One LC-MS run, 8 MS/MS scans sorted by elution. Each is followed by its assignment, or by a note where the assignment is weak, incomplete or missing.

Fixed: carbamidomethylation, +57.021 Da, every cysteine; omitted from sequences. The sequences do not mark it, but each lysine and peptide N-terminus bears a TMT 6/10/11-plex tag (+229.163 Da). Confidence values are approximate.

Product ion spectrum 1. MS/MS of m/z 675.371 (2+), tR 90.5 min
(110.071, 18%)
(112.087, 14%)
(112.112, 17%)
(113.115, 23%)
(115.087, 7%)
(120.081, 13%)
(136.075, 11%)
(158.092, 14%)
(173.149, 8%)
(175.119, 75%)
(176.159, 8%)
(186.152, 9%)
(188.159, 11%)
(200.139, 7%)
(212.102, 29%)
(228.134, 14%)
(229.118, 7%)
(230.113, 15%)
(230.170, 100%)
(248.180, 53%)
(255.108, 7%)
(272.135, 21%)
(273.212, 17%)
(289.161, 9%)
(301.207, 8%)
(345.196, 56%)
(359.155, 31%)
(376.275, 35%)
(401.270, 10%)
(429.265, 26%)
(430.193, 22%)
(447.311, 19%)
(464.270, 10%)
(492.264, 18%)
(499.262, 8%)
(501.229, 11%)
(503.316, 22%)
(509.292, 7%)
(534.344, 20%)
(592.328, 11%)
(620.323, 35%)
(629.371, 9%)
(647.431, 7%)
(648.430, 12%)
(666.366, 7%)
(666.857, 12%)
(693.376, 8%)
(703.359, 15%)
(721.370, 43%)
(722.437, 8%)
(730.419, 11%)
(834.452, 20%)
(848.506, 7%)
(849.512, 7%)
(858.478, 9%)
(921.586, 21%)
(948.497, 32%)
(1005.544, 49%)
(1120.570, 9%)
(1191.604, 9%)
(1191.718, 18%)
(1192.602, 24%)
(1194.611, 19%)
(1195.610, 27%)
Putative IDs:
- DFQTLNLNR (firm)
PTMs: only the fixed ones
Residues whose order the peaks leave open: none
Fragment matches: whole tag (230.170) | y1 (175.119) | b1 (345.196) | y8 (1005.544) | b4 (721.370) | b3 (620.323) | b6 (948.497) | y2-NH3 (272.135) | b5 (834.452) | b2 (492.264) | b4-H2O (703.359) | R-NH3 immonium (112.087) | y1-NH3 (158.092) | F immonium (120.081) | prec-NH3²⁺ (666.857) | a3 (592.328) | y6 (730.419) | a2 (464.270) | y7 (858.478) | y2 (289.161) | y5 (629.371) | y4-NH3 (499.262) | a4 (693.376) | prec-H2O²⁺ (666.366)

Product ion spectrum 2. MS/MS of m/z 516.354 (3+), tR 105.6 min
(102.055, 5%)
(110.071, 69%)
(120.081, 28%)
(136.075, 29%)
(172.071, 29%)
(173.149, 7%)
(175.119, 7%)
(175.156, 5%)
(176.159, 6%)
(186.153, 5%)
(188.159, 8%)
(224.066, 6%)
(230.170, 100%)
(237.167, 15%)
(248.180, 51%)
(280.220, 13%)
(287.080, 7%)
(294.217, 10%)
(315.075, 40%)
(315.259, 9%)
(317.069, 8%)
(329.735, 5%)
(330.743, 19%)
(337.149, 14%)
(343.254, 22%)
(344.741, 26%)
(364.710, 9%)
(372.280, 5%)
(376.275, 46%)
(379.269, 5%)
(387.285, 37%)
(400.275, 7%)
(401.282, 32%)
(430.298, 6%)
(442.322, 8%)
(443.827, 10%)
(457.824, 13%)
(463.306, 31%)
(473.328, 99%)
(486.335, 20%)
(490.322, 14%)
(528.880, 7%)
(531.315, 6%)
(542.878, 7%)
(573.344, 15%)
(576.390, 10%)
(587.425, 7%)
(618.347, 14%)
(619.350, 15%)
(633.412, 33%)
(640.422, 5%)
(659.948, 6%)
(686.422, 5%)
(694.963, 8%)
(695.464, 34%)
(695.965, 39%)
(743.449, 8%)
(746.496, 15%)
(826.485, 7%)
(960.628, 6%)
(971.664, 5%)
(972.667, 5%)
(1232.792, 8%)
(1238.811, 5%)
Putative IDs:
- KTLLGLSK (firm)
PTMs: only the fixed ones
Residues whose order the peaks leave open: none
Fragment matches: whole tag (230.170) | y1 (376.275) | y4 (633.412) | b3²⁺ (401.282) | y2 (463.306) | b2²⁺ (344.741) | b5²⁺ (486.335) | y5 (746.496) | b4²⁺ (457.824) | y3 (576.390) | b1²⁺ (294.217) | b6²⁺ (542.878) | b1 (587.425) | y6²⁺ (430.298) | y7 (960.628) | b5 13C (972.667) | b5 (971.664)

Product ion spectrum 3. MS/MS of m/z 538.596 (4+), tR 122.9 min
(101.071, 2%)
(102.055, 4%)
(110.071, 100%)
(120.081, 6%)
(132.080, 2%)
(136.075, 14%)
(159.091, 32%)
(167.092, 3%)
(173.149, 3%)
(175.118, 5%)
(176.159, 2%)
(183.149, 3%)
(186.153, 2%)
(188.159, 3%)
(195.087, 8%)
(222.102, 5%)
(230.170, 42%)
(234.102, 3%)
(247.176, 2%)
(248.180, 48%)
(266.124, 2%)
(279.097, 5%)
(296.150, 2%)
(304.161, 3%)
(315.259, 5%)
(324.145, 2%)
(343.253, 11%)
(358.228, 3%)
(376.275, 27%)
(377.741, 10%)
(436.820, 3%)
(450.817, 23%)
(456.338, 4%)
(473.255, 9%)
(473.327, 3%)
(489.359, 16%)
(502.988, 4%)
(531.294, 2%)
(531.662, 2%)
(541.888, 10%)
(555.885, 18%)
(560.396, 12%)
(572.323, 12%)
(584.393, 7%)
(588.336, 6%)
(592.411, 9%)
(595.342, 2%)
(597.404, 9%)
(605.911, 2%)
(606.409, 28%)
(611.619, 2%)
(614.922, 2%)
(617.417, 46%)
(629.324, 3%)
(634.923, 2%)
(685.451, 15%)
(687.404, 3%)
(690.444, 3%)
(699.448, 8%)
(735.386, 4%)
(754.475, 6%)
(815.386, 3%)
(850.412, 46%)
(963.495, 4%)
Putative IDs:
- IISKPLTWHGALK (firm)
PTMs: only the fixed ones
Residues whose order the peaks leave open: S3-K4, P5-L6
Fragment matches: H immonium (110.071) | y4 (617.417) | whole tag (230.170) | W immonium (159.091) | b7²⁺ (606.409) | y1 (376.275) | b4²⁺ (450.817) | b6²⁺ (555.885) | y2 (489.359) | y3 (560.396) | b1 (343.253) | y5²⁺ (377.741) | b7-H2O²⁺ (597.404) | int. HG (195.087) | b8²⁺ (699.448) | y5 (754.475) | a1 (315.259) | b2 (456.338) | int. HG-CO (167.092) | b8-H2O²⁺ (690.444) | int. HGA (266.124) | int. WH-CO (296.150) | int. WH (324.145)
Likely interfering peptide: IMNVIGEPIDER, 3+, precursor 538.96. Ions: y1 (175.118) | y2 (304.161) | b3 (588.336) | y5 (629.324) | b4 (687.404) | y7 (815.386)

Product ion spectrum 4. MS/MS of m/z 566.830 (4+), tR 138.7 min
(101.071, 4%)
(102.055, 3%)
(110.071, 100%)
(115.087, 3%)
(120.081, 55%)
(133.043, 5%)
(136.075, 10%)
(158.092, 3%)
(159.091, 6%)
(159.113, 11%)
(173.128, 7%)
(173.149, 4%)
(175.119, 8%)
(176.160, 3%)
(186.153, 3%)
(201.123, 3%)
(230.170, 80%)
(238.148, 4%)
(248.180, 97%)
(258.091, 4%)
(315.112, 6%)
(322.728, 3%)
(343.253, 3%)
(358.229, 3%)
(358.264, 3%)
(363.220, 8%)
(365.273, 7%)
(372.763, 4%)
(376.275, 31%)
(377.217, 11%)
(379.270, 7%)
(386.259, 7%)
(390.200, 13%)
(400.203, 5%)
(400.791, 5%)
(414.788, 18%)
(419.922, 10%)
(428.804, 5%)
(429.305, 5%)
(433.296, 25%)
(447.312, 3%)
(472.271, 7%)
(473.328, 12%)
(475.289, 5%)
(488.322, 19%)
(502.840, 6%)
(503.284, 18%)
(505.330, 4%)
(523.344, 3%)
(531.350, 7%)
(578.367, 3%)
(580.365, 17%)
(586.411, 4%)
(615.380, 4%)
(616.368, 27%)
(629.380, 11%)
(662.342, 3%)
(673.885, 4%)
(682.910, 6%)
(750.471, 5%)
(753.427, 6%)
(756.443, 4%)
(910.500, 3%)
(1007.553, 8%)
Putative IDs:
- CILHFKPCGLFGK (firm)
PTMs: only the fixed ones
Residues whose order the peaks leave open: G9-L10
Fragment matches: H immonium (110.071) | whole tag (230.170) | F immonium (120.081) | y1 (376.275) | b3 (616.368) | y2 (433.296) | b2 (503.284) | y3 (580.365) | b1 (390.200) | b6²⁺ (629.380) | b4²⁺ (377.217) | b6³⁺ (419.922) | y7 (1007.553) | int. PCG (315.112) | b4 (753.427) | y8²⁺ (682.910) | C(cam) immonium (133.043) | y5 (750.471) | a2 (475.289) | y9²⁺ (756.443) | int. PC (258.091) | int. FK (505.330) | y1-H2O (358.264) | y6 (910.500)

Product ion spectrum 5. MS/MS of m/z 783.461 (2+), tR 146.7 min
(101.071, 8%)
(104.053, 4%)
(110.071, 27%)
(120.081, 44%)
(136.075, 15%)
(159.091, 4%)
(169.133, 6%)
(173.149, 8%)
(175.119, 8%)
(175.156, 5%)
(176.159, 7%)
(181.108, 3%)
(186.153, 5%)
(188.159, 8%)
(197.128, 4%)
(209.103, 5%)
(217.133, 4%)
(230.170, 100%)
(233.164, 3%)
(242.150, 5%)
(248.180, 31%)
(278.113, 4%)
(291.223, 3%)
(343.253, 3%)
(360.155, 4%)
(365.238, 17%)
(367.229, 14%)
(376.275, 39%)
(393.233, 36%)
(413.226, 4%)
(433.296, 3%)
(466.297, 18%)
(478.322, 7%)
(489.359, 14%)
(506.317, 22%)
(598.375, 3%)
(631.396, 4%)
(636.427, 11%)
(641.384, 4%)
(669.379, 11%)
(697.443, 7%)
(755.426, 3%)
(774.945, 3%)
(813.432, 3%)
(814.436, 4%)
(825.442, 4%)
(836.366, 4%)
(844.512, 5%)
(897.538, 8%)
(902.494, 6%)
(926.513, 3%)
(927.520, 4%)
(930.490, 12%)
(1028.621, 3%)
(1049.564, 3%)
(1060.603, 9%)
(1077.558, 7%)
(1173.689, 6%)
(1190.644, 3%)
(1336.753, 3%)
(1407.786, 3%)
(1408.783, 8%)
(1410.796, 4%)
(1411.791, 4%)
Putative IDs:
- YLYNFFLK (firm)
PTMs: only the fixed ones
Residues whose order the peaks leave open: N4-F5
Fragment matches: whole tag (230.170) | F immonium (120.081) | y1 (376.275) | b1 (393.233) | b2 (506.317) | a1 (365.238) | Y immonium (136.075) | y2 (489.359) | b5 (930.490) | b3 (669.379) | y3 (636.427) | y6 (1060.603) | y5 (897.538) | b6 (1077.558) | a2 (478.322) | a5 (902.494) | y7 (1173.689) | a3 (641.384) | int. YN (278.113) | a6 (1049.564) | b7 (1190.644) | prec-NH3²⁺ (774.945)

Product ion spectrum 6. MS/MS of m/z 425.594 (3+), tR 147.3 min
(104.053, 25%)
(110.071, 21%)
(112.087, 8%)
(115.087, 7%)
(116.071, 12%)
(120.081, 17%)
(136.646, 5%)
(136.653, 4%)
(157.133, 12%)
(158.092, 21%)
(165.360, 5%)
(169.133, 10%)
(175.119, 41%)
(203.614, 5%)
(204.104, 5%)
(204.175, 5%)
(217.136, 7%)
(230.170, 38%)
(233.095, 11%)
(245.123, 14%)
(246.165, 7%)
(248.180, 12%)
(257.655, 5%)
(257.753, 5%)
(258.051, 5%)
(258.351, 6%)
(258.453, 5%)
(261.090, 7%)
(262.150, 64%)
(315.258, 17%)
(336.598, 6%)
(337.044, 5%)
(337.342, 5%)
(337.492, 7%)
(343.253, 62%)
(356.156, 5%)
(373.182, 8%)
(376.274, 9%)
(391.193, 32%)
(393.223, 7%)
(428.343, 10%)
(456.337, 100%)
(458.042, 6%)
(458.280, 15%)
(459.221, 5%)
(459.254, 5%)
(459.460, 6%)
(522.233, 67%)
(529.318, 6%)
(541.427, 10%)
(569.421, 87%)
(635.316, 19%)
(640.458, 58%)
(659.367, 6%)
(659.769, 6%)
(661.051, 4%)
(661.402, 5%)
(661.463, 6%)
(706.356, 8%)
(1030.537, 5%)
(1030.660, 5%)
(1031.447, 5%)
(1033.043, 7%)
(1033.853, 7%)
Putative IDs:
- LLLALMESR (fair)
- LLLAIMESR (speculative)
The I/L forms fit the peaks equally well.
Fragment matches, taking the likeliest candidate: b2 (456.337) | b3 (569.421) | y4 (522.233) | y2 (262.150) | b1 (343.253) | b4 (640.458) | y1 (175.119) | whole tag (230.170) | y3 (391.193) | M immonium (104.053) | y1-NH3 (158.092) | y5 (635.316) | a1 (315.258) | y2-NH3 (245.123) | int. ME-CO (233.095) | a2 (428.343) | a3 (541.427) | R-NH3 immonium (112.087) | y3-H2O (373.182) | y6 (706.356) | int. ME (261.090)

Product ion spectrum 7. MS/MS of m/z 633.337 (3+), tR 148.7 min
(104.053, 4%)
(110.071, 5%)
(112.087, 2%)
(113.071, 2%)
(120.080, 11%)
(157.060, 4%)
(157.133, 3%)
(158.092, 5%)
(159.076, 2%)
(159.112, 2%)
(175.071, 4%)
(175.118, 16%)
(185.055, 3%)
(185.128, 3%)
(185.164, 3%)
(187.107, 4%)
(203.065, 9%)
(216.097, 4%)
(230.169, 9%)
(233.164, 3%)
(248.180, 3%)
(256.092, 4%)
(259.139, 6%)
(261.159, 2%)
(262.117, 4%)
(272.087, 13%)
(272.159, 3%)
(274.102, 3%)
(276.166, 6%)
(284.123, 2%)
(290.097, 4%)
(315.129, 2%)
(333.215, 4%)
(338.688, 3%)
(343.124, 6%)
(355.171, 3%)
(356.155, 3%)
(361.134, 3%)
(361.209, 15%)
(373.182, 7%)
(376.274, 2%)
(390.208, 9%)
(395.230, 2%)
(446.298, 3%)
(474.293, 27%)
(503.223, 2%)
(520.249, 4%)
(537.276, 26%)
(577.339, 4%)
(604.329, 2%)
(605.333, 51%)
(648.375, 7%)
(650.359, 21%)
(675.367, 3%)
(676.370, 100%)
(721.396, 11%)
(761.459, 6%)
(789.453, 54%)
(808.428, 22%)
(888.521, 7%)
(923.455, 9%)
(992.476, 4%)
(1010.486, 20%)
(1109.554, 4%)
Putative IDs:
- MLMALVSDSALFNTR (firm)
PTMs: only the fixed ones
Residues whose order the peaks leave open: none
Fragment matches: b4 (676.370) | b5 (789.453) | b3 (605.333) | b2 (474.293) | y4 (537.276) | y7 (808.428) | y5 (650.359) | y9 (1010.486) | y1 (175.118) | b1 (361.209) | int. SDS-H2O (272.087) | y6 (721.396) | F immonium (120.080) | y3 (390.208) | y8 (923.455) | int. SD (203.065) | whole tag (230.169) | a4 (648.375) | y3-NH3 (373.182) | b6 (888.521) | y2-NH3 (259.139) | a5 (761.459) | y2 (276.166) | y1-NH3 (158.092) | M immonium (104.053) | int. DSA-H2O (256.092) | int. SD-CO (175.071) | int. VS (187.107) | y4-NH3 (520.249) | a3 (577.339) | y9-H2O (992.476) | a1 (333.215) | int. FN (262.117) | int. SDS (290.097) | int. NT (216.097) | y10 (1109.554) | int. SD-H2O (185.055) | int. SDSA (361.134) | a2 (446.298) | int. SAL (272.159) | int. LF-CO (233.164) | int. AL-CO (157.133) | int. DSA (274.102) | int. AL (185.128) | int. VS-CO (159.112) | int. SA (159.076) | R-NH3 immonium (112.087) | int. LF (261.159)

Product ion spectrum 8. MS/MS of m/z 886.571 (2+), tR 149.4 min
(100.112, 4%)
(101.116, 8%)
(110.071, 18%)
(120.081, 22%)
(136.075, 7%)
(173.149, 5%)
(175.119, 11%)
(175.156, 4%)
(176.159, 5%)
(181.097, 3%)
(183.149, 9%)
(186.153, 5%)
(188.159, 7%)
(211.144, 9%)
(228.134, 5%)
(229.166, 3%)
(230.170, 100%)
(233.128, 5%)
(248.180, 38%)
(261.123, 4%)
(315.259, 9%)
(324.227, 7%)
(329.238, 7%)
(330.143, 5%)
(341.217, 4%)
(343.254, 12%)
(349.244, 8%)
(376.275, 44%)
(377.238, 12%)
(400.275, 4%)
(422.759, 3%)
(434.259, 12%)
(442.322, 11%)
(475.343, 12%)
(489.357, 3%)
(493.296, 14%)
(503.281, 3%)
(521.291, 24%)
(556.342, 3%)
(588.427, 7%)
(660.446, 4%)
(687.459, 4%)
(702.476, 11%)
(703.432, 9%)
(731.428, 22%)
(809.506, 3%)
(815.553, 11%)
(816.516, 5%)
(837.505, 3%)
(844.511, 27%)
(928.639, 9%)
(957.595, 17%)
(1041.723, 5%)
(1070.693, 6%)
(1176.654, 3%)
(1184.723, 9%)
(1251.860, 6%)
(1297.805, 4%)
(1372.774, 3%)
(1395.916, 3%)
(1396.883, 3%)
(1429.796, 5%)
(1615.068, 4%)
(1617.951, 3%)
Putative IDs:
- FGSPIIILNLVK (firm)
PTMs: only the fixed ones
Residues whose order the peaks leave open: P4-I5
Fragment matches: whole tag (230.170) | y1 (376.275) | b6 (844.511) | b3 (521.291) | b5 (731.428) | F immonium (120.081) | b7 (957.595) | a3 (493.296) | b2 (434.259) | y2 (475.343) | b1 (377.238) | y5 (815.553) | y4 (702.476) | a5 (703.432) | int. PI (211.144) | y6 (928.639) | int. PI-CO (183.149) | b9 (1184.723) | a1 (349.244) | y3 (588.427) | int. PII (324.227) | y9 (1251.860) | y7 (1041.723) | a6 (816.516) | int. LN (228.134) | b10 (1297.805) | int. ILN (341.217) | b11 (1396.883) | b3-H2O (503.281) | y11 (1395.916)
Likely interfering peptide: LGPVGGVFNLAMVLR, 2+, precursor 886.52. Ions: y1 (175.119) | b2 (400.275) | b7 (809.506) | y11 (1176.654) | y13 (1372.774) | y14 (1429.796)

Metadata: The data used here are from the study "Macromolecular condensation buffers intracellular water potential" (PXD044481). In terms of species, the sample is from Mus musculus. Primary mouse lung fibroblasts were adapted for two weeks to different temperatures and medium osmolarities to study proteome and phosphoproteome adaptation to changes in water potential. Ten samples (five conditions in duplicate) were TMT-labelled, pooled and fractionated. The sample: material: primary lung fibroblasts; tmt channels: control, hypoosmotic, hyperosmotic, low temperature, high temperature (duplicates) mixed in one run. Proteins were cut into peptides with trypsin. Instrument and fragmentation method: Q Exactive, HCD.